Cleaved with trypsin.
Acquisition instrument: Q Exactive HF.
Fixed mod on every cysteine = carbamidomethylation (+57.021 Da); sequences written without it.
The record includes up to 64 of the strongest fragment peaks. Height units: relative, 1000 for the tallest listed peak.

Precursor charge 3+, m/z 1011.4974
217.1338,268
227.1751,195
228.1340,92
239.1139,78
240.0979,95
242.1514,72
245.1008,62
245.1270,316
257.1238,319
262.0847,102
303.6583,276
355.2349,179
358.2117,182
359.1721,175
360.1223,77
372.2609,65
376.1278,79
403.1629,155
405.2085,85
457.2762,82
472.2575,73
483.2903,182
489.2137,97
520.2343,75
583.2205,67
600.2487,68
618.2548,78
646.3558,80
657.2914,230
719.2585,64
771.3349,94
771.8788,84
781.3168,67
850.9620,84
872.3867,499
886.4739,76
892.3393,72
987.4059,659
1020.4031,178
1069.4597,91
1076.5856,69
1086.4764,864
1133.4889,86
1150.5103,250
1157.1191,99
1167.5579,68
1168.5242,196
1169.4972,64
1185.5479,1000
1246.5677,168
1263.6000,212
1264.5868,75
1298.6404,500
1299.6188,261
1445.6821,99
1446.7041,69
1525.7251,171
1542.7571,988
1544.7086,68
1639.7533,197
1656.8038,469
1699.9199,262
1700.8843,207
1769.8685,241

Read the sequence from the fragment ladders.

Precursor neutral mass is 3031.470 Da (m/z 1011.4974, charge state 3+).

For the y series, read from the C-terminus and start from water plus a proton (19.018):
y? 405.2085: +386.1907 = a gap, not read here
y? 520.2343: +115.0258 = D
y? 657.2914: +137.0571 = H
y? 771.3349: +114.0435 = N
y? 872.3867: +101.0518 = T
y? 987.4059: +115.0192 = D
y? 1086.4764: +99.0705 = V
y? 1185.5479: +99.0715 = V
y? 1298.6404: +113.0925 = L/I
y? 1542.7571: +244.1167 = a gap, perhaps F + P, or L/I + M
y? 1656.8038: +114.0467 = N
y? 1769.8685: +113.0647 = L/I
The whole peptide (MH+) lies 1262.61 above the last y ion, matching a gap, not read here

Stepping through the b ions from the N-terminus, beginning from a proton (1.007):
b2 227.1751: +226.1678 = tentatively L/I + L/I
b3 355.2349: +128.0598 = Q
b4 483.2903: +128.0554 = Q
b5 646.3558: +163.0655 = Y
b? 1150.5103: +504.1545 = a gap, not read here
b? 1263.6000: +113.0897 = L/I

These steps get as far as {226.1678}QQY{504.1545}LLN{244.1167}LVVDTNHD{386.1907}, leaving the gaps open. L is written for L/I.

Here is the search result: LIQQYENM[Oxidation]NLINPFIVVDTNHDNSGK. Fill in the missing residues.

LI weighs 226.168, for the gap of 226.1678.
ENM[Oxidation]N weighs 504.164, for the gap of 504.1545.
PF weighs 244.121, for the gap of 244.1167.
NSGK weighs 386.191, for the gap of 386.1907.
The whole peptide comes to 3031.471 Da, against 3031.470 measured.

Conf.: 0.99
Fragment matches:
217.1338,int(PF-CO)
227.1751,b2
228.1340,int(NL)
242.1514,int(IQ)
245.1270,int(PF)
257.1238,int(QQ)
262.0847,int(NM[Oxidation])
355.2349,b3
358.2117,int(PFI)
359.1721,int(NPF)
376.1278,int(NM[Oxidation]N)
405.2085,y4
457.2762,int(PFIV)
472.2575,int(INPF)
483.2903,b4
489.2137,int(NM[Oxidation]NL)
520.2343,y5
646.3558,b5
657.2914,y6
771.3349,y7
771.8788,y14 2+
872.3867,y8
987.4059,y9
1069.4597,y10-NH3
1086.4764,y10
1133.4889,b9-NH3
1150.5103,b9
1168.5242,y11-NH3
1185.5479,y11
1246.5677,b10-NH3
1263.6000,b10
1298.6404,y12
1445.6821,y13
1525.7251,y14-NH3
1542.7571,y14
1639.7533,y15-NH3
1656.8038,y15
1769.8685,y16